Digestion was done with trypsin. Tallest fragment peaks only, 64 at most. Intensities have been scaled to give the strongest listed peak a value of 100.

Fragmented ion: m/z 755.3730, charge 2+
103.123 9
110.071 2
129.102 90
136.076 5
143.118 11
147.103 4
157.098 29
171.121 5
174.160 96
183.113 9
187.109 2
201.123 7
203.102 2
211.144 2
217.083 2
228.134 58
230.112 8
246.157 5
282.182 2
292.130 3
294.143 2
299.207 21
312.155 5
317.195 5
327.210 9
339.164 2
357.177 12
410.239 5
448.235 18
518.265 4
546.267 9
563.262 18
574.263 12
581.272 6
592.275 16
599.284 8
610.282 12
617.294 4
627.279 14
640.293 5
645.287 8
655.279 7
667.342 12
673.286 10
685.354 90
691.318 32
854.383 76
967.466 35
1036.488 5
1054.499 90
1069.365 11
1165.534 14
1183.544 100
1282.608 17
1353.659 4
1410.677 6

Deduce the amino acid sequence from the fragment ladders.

Precursor: m/z 755.3730; charge: 2+; neutral mass: 1508.731 Da.

y ions: C-terminus first, starting mass water plus a proton (19.018):
y2 246.157: +227.139 = tentatively A + R, or L/I + N, or Q + V, order unknown
y3 317.195: +71.038 = A
y4 448.235: +131.040 = M
y5 563.262: +115.027 = D
y6 691.318: +128.056 = Q
y7 854.383: +163.065 = Y
y8 967.466: +113.083 = L/I
y9 1054.499: +87.033 = S
y10 1183.544: +129.045 = E
y11 1282.608: +99.064 = V
y12 1353.659: +71.051 = A
y13 1410.677: +57.018 = G
Going from the last y ion to the whole peptide (MH+): 99.06 = V

b series, read from the N-terminus, starting from a proton (1.007):
b 157.098: +156.091 = tentatively R, or G + V, order unknown
b 228.134: +71.036 = A

Result: VGAVESLYQDMA(227.139 Da), incomplete where a mass is shown. L is written for L/I.

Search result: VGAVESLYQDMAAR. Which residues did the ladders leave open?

Gap 227.139 -> AR (227.138)
Peptide mass: 1508.729 Da (calculated).

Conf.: secure
Fragment ions: 129.102 a2, 136.076 imm(Y), 157.098 b2, 183.113 int. SL-H2O, 201.123 int. SL, 217.083 int. ES, 228.134 b3, 246.157 y2, 292.130 int. YQ, 317.195 y3, 357.177 int. GAVE, 448.235 y4, 563.262 y5, 592.275 y10++, 691.318 y6, 854.383 y7, 967.466 y8, 1036.488 y9-H2O, 1054.499 y9, 1165.534 y10-H2O, 1183.544 y10, 1282.608 y11, 1353.659 y12, 1410.677 y13